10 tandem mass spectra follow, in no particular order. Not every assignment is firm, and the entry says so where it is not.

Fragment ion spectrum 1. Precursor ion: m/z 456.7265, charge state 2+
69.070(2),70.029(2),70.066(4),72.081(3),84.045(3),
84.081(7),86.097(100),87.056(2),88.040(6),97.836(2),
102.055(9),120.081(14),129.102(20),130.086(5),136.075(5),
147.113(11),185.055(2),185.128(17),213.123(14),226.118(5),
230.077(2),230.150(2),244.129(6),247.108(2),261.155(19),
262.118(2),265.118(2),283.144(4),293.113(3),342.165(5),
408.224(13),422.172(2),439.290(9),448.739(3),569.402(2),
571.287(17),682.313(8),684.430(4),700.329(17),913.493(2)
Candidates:
  [+27.9949]-AIEYFNK [0.85]
  another sequence or form [0.15]
Molecular formula: C43H61N9O13 | Organism: Flavobacterium johnsoniae | Order not fixed by the main ion series: A1-I2
Fragment annotation:
84.045	Imm-E-18
84.081	Imm-K-17
86.097	Imm-L/I
87.056	Imm-N
102.055	Imm-E
120.081	Imm-F
129.102	y1-18
130.086	y1-17
136.075	Imm-Y
147.113	y1
185.128	a2
213.123	b2
244.129	y2-17
261.155	y2
262.118	int. FN
265.118	int. EY-28
293.113	int. EY
342.165	b3
408.224	y3
571.287	y4
682.313	y5-18
700.329	y5

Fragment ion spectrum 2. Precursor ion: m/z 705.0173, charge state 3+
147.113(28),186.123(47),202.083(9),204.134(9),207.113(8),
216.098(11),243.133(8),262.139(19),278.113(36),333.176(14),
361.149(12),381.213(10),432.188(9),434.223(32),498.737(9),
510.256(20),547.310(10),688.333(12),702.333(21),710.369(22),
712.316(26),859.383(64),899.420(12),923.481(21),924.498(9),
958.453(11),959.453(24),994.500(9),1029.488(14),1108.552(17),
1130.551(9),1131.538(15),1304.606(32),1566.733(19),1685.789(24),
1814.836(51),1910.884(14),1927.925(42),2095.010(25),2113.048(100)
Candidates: unknown

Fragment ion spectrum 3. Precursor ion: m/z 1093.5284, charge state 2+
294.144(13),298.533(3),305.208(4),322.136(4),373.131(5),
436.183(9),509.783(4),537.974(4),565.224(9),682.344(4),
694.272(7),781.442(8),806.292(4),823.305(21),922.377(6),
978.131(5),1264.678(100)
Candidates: unassigned

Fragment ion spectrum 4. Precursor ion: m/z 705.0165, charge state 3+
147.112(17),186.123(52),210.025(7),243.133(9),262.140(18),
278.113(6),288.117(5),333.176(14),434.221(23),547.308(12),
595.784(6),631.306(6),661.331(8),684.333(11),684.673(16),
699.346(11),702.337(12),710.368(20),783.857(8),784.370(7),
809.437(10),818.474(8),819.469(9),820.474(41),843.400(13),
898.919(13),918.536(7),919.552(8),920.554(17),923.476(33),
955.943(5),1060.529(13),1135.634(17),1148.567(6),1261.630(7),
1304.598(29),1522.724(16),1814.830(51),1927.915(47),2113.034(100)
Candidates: unknown

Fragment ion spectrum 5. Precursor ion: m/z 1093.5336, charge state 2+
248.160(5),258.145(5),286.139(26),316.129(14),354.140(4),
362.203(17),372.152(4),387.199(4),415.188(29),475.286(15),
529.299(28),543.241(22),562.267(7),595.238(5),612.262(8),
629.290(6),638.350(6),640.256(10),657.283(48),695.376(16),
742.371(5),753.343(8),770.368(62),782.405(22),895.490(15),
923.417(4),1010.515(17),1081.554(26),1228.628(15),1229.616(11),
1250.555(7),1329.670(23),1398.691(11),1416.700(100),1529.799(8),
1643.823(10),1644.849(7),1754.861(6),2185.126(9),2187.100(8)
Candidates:
  [+57.0215]-LDEQNISTFADLSGYINTK [0.55]
  LD[+57.0215]EQNISTFADLSGYINTK [0.15]
  another sequence or form [0.30]
The fragments leave the site open.
Fragment annotation (best match):
248.160	y2
258.145	a2
286.139	b2
354.140	int. EQN-18
362.203	y3
372.152	int. EQN
415.188	b3
475.286	y4
543.241	b4
629.290	a5
638.350	y5
640.256	b5-17
657.283	b5
695.376	y6
742.371	a6
753.343	b6-17
770.368	b6
782.405	y7
895.490	y8
1010.515	y9
1081.554	y10
1228.628	y11
1329.670	y12
1398.691	y13-18
1416.700	y13
1529.799	y14
1643.823	y15
1754.861	y16-17

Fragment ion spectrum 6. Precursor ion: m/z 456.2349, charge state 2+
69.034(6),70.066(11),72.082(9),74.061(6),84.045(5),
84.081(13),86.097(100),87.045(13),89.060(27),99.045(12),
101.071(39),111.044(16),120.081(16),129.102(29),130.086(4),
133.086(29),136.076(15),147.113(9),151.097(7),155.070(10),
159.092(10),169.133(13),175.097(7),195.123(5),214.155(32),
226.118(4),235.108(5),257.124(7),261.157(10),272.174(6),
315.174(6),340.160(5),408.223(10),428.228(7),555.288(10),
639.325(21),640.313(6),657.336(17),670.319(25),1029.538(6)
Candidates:
  [+57.0215]-AIDFFNK [0.70]
  another sequence or form [0.30]
Fragment annotation:
84.081	Imm-K-17
86.097	Imm-L/I
101.071	a1
120.081	Imm-F
129.102	y1-18
130.086	y1-17
147.113	y1
214.155	a2
261.157	y2
408.223	y3
555.288	y4
670.319	y5

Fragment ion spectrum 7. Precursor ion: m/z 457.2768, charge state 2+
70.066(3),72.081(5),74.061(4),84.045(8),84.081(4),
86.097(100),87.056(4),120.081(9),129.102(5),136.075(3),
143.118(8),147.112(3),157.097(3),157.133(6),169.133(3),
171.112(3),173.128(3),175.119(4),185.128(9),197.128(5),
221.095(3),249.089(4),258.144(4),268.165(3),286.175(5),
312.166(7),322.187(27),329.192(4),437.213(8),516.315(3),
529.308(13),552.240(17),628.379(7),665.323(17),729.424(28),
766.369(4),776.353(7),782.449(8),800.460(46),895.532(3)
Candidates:
  GLNLAVAQK [0.30]
  another sequence or form [0.70]
Fragment annotation:
72.081	Imm-V
84.045	Imm-Q-17
84.081	Imm-K-17
86.097	Imm-L/I
87.056	Imm-N
129.102	y1-18
143.118	a2
147.112	y1
171.112	b2
258.144	y2-17
516.315	y5

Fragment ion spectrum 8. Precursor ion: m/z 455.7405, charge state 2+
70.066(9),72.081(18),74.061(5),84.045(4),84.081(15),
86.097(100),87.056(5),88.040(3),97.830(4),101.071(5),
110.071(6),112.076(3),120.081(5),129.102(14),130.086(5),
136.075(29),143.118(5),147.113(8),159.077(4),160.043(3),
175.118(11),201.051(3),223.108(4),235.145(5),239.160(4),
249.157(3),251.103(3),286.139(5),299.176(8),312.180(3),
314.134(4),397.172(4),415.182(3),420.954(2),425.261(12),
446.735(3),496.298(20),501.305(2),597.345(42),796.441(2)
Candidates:
  [+27.9949]-DGLTALHR [0.85]
  another sequence or form [0.15]
Molecular formula: C38H63N13O13 | Organism: Flavobacterium johnsoniae | Order not fixed by the main ion series: D1-G2
Fragment annotation:
74.061	Imm-T
86.097	Imm-L/I
88.040	Imm-D
110.071	Imm-H
175.118	y1
201.051	b2
286.139	a3
299.176	y5(2+)
312.180	y2
314.134	b3
397.172	b4-18
415.182	b4
425.261	y3
446.735	precursor-18(2+)
496.298	y4
597.345	y5

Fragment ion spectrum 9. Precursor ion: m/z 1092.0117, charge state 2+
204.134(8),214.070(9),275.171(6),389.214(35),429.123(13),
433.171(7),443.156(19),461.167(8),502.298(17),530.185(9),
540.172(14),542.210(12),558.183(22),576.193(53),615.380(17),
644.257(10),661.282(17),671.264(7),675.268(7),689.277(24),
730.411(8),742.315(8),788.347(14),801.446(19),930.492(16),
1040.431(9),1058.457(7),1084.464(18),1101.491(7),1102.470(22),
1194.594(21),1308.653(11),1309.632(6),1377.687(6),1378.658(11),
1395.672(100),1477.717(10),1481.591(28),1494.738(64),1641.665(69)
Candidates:
  FN[-17.0265]DTDIVSNTYEADLINAGK [0.70]
  another sequence or form [0.30]
Fragment annotation:
204.134	y2
275.171	y3
389.214	y4
429.123	int. N[-17.0265]DTD
433.171	a4
443.156	b4-18
461.167	b4
502.298	y5
558.183	b5-18
576.193	b5
615.380	y6
661.282	a6
671.264	b6-18
689.277	b6
730.411	y7
788.347	b7
801.446	y8
930.492	y9
1194.594	y11
1308.653	y12
1378.658	y13-17
1395.672	y13
1477.717	y14-17
1494.738	y14

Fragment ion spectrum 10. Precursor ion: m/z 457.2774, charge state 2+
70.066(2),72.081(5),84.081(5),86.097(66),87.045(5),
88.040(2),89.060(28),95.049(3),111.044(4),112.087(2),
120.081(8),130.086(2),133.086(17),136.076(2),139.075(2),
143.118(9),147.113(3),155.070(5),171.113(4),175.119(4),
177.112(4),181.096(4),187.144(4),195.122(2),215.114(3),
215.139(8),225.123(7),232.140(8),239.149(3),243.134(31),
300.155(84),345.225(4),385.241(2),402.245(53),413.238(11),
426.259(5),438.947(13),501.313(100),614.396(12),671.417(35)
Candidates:
  [+27.9949]-TLGIVGIGR [0.85]
  another sequence or form [0.15]
Molecular formula: C40H72N12O12 | Order not fixed by the main ion series: T1-L2
Fragment annotation:
72.081	Imm-V
86.097	Imm-L/I
112.087	Imm-R-17
143.118	int. LG-28
171.113	int. LG
175.119	y1
215.114	y2-17
215.139	a2
225.123	b2-18
232.140	y2
243.134	b2
300.155	b3
345.225	y3
385.241	a4
402.245	y4
413.238	b4
501.313	y5
614.396	y6
671.417	y7

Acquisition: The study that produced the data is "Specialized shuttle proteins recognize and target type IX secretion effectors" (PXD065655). The sample was prepared from Flavobacterium johnsoniae. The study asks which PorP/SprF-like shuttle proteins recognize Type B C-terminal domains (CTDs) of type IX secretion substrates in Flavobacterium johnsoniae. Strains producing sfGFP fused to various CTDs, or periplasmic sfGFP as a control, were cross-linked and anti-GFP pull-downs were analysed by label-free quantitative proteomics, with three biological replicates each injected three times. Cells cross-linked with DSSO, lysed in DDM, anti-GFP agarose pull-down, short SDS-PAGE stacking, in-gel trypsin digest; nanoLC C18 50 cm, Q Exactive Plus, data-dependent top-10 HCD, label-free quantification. The protease here was trypsin. The peptides were measured on Q Exactive Plus. Note that fragments of known charge are reported as if singly charged.